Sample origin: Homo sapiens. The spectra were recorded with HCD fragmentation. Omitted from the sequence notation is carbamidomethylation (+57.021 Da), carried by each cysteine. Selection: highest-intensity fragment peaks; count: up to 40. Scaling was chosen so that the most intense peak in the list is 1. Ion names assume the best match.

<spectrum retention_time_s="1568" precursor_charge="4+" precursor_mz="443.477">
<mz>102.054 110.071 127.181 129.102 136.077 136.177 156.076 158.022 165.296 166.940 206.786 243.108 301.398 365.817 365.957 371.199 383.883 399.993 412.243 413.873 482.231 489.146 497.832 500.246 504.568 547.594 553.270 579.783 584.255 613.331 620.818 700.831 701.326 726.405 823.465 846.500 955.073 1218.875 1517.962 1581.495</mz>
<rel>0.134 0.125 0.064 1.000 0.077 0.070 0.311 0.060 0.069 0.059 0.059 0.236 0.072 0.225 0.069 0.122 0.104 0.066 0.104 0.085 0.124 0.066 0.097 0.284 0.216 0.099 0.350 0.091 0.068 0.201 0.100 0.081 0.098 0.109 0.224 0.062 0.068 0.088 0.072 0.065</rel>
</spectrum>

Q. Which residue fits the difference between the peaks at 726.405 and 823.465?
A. Peak-to-peak difference 97.060; matches proline (P), residue mass 97.053.

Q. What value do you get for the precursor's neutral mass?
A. 1769.879 Da, the result of (m/z minus 1.00728) times 4.

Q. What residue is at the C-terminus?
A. The residue is histidine (H).

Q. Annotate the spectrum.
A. 156.076: y1 | 243.108: y2 | 371.199: y3 | 500.246: y4 | 613.331: y5 | 726.405: y6 | 823.465: y7 | 412.243: y7++ | 620.818: y10++ | 700.831: y11++ | 553.270: y13+++ | 579.783: b9++ | 482.231: y4-H2O | 102.054: immonium E | 110.071: immonium H

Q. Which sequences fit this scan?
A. LKECCEKPLLEKSH
Chance of being right: 0.99

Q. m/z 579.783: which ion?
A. m/z 579.783 is labelled b9++, which refers to the first 9 residues (LKECCEKPL), charge 2+.